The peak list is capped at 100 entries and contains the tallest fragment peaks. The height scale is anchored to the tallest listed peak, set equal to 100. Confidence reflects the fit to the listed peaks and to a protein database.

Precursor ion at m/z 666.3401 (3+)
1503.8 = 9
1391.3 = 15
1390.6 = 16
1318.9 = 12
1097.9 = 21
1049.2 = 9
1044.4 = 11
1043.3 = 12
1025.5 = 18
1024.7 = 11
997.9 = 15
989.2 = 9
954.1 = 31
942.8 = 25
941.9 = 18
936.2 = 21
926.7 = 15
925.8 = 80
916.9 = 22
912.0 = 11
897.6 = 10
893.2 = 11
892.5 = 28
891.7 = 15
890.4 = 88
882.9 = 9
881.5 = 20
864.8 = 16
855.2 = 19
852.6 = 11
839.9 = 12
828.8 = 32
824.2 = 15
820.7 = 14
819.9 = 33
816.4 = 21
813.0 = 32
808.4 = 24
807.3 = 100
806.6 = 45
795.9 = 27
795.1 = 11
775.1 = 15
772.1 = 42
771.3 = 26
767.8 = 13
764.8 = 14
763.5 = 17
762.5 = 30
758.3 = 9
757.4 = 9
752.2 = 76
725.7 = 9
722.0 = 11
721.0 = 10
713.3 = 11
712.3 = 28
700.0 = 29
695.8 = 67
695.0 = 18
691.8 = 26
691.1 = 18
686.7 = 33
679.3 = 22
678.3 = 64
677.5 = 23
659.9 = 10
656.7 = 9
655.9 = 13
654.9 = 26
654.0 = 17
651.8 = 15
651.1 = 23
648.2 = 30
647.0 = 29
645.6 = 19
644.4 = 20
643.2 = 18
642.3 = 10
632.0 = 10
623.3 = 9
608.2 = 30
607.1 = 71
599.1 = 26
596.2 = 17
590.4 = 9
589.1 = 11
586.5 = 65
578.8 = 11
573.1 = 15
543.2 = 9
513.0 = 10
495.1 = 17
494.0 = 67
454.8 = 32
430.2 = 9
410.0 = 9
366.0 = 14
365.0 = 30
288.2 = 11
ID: VNQIGSLTETFEAIEM[+15.9949]AK (99%)
Elemental formula: C86H141N21O31S | Theoretical neutral mass: 1995.9823 Da | Intensity explained: 52% | Bonds covered: 14 of 17 | Order not shown by the fragments: V1-N2, G5-S6, E9-T10
Ions assigned: 365.0 y3+ | 494.0 y4+ | 607.1 y5+ | 678.3 y6+ | 807.3 y7+ | 954.1 y8+ | 643.2 y11++ | 700.0 y12++ | 772.1 y14++ | 828.8 y15++ | 892.5 y16++ | 454.8 b4+ | 599.1 b6+ | 712.3 b7+ | 813.0 b8+ | 1043.3 b10+ | 1390.6 b13+ | 695.8 b13++ | 752.2 b14++ | 890.4 b16++ | 925.8 b17++ | 589.1 y5-H2O+ | 586.5 b11-H2O++ | 686.7 b13-H2O++ | 916.9 b17-H2O++ | 495.1 y4+ iso1 | 608.2 y5+ iso1 | 679.3 y6+ iso1 | 713.3 b7+ iso1 | 808.4 y7+ iso1

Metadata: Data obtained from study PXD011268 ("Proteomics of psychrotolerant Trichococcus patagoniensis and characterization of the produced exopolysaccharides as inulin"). Material from Trichococcus patagoniensis was analysed. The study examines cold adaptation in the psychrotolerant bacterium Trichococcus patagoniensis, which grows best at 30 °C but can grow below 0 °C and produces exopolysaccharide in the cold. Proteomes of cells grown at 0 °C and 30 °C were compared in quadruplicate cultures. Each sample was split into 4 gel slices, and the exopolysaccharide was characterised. Recorded for this sample: strain: DSM 18806T; material: cells; treatment: growth at 0 °C; extract: French press lysate, in-gel tryptic digest; fraction: gel slice c. The protein sample was treated with trypsin for digestion. Peptides were fragmented with CID and the spectra were recorded on LTQ Orbitrap. MS2 resolution: low (0.5 m/z tolerance).